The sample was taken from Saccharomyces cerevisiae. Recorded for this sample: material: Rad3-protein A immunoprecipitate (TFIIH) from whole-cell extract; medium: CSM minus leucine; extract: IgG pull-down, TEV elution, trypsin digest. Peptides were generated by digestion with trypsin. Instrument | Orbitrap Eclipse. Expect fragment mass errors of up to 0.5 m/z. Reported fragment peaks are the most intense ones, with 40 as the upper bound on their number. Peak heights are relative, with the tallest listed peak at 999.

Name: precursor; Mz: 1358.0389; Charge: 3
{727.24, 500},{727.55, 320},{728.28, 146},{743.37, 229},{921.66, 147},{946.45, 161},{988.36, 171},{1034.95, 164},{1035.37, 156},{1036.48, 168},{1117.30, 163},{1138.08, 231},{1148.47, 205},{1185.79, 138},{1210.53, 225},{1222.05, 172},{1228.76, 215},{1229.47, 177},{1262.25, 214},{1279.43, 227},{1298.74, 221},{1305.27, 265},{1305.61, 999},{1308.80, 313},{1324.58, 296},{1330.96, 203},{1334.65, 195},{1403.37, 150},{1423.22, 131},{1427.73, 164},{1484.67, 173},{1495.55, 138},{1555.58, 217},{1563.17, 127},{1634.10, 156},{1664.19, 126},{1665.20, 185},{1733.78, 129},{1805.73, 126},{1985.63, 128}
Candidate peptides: no reliable match